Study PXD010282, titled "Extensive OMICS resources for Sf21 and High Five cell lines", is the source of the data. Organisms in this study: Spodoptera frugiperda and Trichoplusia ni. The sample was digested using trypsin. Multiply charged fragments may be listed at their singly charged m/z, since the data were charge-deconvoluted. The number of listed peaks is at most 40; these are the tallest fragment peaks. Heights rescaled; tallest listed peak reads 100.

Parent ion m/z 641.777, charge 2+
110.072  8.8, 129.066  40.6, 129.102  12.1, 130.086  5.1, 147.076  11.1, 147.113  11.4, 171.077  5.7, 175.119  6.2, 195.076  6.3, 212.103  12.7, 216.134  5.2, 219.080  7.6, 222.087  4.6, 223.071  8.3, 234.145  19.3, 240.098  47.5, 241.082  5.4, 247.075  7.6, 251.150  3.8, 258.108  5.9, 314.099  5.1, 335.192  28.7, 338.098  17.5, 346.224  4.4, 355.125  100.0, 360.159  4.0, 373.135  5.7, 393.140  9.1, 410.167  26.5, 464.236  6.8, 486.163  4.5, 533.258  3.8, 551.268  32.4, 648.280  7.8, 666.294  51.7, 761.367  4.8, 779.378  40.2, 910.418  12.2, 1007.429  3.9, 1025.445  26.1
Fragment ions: 147.113 is y1 +K; 234.145 is y2 +S; 335.192 is y3 +T; 464.236 is y4 +E; 551.268 is y5 +S; 666.294 is y6 +D; 779.378 is y7 +L; 910.418 is y8 +M; 1025.445 is y9 +D; 258.108 is b2 +EQ; 373.135 is b3 +D; 129.102 is y1-H2O; 130.086 is y1-NH3; 216.134 is y2-H2O; 533.258 is y5-H2O; 648.280 is y6-H2O; 761.367 is y7-H2O; 1007.429 is y9-H2O; 240.098 is b2-H2O; 241.082 is b2-NH3; 355.125 is b3-H2O; 486.163 is b4-H2O; 219.080 is DM-CO internal; 247.075 is DM internal; 360.159 is DML internal
Suggested sequence: EQDMLDSETSK - confident
Monoisotopic mass: 1281.5395 Da; Matched intensity: 73%; Backbone bonds with an ion: 9 of 10; Order not fixed by the main ion series: E1-Q2